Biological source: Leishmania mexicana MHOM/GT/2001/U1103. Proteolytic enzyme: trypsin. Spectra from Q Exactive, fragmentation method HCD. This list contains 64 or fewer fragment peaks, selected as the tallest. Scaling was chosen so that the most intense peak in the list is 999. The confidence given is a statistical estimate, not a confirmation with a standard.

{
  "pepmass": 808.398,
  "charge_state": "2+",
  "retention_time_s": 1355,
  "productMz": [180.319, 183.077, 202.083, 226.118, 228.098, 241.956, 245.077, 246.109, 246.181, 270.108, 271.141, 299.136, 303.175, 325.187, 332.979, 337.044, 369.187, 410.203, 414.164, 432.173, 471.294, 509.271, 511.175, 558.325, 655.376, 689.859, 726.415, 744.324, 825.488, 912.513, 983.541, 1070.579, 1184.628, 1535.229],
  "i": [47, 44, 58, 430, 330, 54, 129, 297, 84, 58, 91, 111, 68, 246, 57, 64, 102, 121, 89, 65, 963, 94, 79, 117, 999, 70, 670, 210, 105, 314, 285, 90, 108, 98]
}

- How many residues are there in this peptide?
  17 residues long.

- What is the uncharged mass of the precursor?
  It is 1614.781 Da, since (m/z − 1.00728) × 2 gives that value.

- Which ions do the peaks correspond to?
  246.181 -> y2, 471.294 -> y4, 558.325 -> y5, 655.376 -> y6, 726.415 -> y7, 825.488 -> y8, 912.513 -> y9, 1070.579 -> y11, 1184.628 -> y12, 246.109 -> b3, 432.173 -> b5, 228.098 -> b3-H2O, 299.136 -> b4-H2O, 414.164 -> b5-H2O, 202.083 -> int NS, 226.118 -> int PQ, 325.187 -> int PQV, 410.203 -> int PSPQ, 509.271 -> int PSPQV

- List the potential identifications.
  SGTADNSASVAPSPQVK, probability 0.99

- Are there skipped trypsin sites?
  No.

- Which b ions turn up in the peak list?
  b3 and b5.